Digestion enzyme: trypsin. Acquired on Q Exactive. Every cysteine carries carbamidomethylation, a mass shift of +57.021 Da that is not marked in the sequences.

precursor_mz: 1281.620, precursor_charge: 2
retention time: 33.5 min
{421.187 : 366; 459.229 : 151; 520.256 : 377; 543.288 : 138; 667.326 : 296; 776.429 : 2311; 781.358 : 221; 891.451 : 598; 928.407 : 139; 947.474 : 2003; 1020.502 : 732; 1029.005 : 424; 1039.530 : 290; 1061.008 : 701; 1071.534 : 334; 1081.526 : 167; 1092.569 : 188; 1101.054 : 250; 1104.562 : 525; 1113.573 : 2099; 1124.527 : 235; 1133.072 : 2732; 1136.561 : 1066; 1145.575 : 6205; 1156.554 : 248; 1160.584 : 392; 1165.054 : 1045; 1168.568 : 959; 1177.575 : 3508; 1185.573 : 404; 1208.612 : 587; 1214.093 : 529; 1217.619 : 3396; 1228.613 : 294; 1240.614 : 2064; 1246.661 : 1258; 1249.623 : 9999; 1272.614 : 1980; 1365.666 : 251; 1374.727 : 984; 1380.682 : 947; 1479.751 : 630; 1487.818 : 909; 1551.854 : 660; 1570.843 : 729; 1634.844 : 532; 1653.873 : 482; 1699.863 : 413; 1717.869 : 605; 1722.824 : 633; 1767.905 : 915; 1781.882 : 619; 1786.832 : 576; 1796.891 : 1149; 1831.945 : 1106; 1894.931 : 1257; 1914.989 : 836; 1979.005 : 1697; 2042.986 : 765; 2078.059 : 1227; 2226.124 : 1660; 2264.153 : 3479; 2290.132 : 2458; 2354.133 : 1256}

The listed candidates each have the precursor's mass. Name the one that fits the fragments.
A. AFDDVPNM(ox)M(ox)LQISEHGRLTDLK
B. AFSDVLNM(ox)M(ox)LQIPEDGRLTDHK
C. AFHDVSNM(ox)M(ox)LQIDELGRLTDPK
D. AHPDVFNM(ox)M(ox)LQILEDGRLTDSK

AHPDVFNM(ox)M(ox)LQILEDGRLTDSK (D). Matched fragment ions of the b and y series: 0 for A, 2 for B, 0 for C and 19 for D.

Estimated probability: 99%
Assigned peaks: b4 at 421.187 | b5 at 520.256 | b6 at 667.326 | y7 at 776.429 | b7 at 781.358 | y8 at 891.451 | b8 at 928.407 | y9 at 1020.502 | y18-CH4SO++ at 1039.530 | y18++ at 1071.534 | b10-CH4SO at 1124.527 | y20-CH4SO++ at 1145.575 | b20-NH3++ at 1156.554 | b20++ at 1165.054 | y20-H2O++ at 1168.568 | y20++ at 1177.575 | y11 at 1246.661 | precursor-CH4SO++ at 1249.623 | precursor-H2O++ at 1272.614 | b12-CH4SO at 1365.666 | y12 at 1374.727 | y13 at 1487.818 | y14-CH4SO at 1570.843 | y14 at 1634.844 | b15-CH4SO at 1722.824 | y15 at 1781.882 | b15 at 1786.832 | y17-CH4SO at 1979.005 | y17 at 2042.986 | y18-CH4SO at 2078.059 | y20-CH4SO at 2290.132 | y20 at 2354.133